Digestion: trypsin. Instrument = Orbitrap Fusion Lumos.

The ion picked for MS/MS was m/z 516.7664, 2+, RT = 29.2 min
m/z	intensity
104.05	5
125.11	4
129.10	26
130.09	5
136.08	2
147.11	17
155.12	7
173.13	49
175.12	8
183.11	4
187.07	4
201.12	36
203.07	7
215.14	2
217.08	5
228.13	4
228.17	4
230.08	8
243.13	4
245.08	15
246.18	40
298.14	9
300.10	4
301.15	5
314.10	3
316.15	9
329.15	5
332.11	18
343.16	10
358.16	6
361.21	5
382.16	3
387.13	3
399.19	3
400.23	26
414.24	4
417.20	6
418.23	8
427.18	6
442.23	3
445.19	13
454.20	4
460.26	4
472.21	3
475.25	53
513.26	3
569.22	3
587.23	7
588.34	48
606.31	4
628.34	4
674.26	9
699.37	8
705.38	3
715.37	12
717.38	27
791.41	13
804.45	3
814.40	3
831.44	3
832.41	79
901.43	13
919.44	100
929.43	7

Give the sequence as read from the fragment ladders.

The neutral mass of the precursor (m/z 516.7664, 2+) is 1031.518 Da.

y series, reading in from the C-terminus, initial value water plus a proton (19.018):
y1 147.11: +128.09 = K
y2 246.18: +99.07 = V
y3 361.21: +115.03 = D
y4 418.23: +57.02 = G
y5 475.25: +57.02 = G
y6 588.34: +113.09 = L/I
y7 717.38: +129.04 = E
y8 832.41: +115.03 = D
y9 919.44: +87.03 = S
Between the last y ion and the whole peptide (MH+): 113.09 = L/I

b ladder from the N-terminus, baseline proton = 1.007:
b2 201.12: +200.11 = a gap that fits L/I + S, or T + V (order open)
b3 316.15: +115.03 = D
b4 445.19: +129.04 = E

LSDELGGDVK matches; calculated mass 1031.514 Da. The steps do not tell L from I, so the letters chosen there are not shown by the ladders.

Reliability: high
Fragment matches: 919.44 (y9) | 832.41 (y8) | 475.25 (y5) | 173.13 (a2) | 588.34 (y6) | 246.18 (y2) | 201.12 (b2) | 717.38 (y7) | 129.10 (y1-H2O) | 332.11 (int SDE) | 147.11 (y1) | 245.08 (int DE) | 445.19 (b4) | 901.43 (y9-H2O) | 343.16 (int LGGD) | 316.15 (b3) | 298.14 (b3-H2O) | 699.37 (y7-H2O) | 418.23 (y4) | 230.08 (int GGD) | 203.07 (int SD) | 427.18 (b4-H2O) | 417.20 (a4) | 358.16 (int DEL) | 217.08 (int DE-CO) | 361.21 (y3) | 130.09 (y1-NH3) | 329.15 (int GGDV) | 183.11 (b2-H2O) | 228.17 (y2-H2O) | 243.13 (int EL) | 228.13 (int LGG) | 814.40 (y8-H2O) | 314.10 (int SDE-H2O) | 215.14 (int EL-CO)